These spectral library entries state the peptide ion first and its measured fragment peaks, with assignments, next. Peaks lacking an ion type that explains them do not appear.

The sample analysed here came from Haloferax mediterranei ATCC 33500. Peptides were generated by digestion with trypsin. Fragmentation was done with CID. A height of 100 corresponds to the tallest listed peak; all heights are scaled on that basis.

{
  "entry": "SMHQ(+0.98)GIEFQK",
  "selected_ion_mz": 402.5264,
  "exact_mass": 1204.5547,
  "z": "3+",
  "ms2": [[60.043,18,"Imm-S"],[74.060,8,"y1^2"],[84.080,33,"Imm-K-NH3"],[86.095,100,"Imm-L/I"],[101.071,22,"Imm-Q"],[102.053,24,"Imm-E"],[110.070,11,"Imm-H"],[120.078,23,"Imm-F"],[129.103,18,"y1-H2O"],[130.086,21,"y1-NH3"],[147.112,10,"y1"],[187.070,17,"internal Q(+0.98)G"],[191.082,10,"a2"],[203.109,7,"y3-NH3^2"],[258.144,24,"y2-NH3"],[262.597,13,"b5-H2O^2"],[267.139,12,"y4-H2O^2"],[275.171,7,"y2"],[276.147,11,"y4^2"],[324.129,8,"internal HQ(+0.98)G"],[356.136,20,"b3"],[422.237,23,"y3"],[494.244,6,"y8^2"],[524.189,7,"b5-H2O"],[533.268,18,"y4-H2O"],[542.197,27,"b5"],[551.282,35,"y4"],[559.773,8,"y9^2"],[637.269,6,"b6-H2O"],[655.287,9,"b6"]]
}
Confidence: 0.98

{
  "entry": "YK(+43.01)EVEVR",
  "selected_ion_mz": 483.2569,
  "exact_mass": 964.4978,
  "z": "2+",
  "ms2": [[136.075,100,"Imm-Y"],[158.095,8,"y1-NH3"],[175.120,10,"y1"],[274.187,21,"y2"],[318.146,10,"b2-NH3"],[335.173,28,"b2"],[401.725,31,"y6^2"],[403.237,7,"y3"],[447.188,9,"b3-NH3"],[474.744,57,"precursor-NH3^2"],[502.296,27,"y4"],[631.341,90,"y5"],[785.416,20,"y6-NH3"]]
}
Confidence: 0.85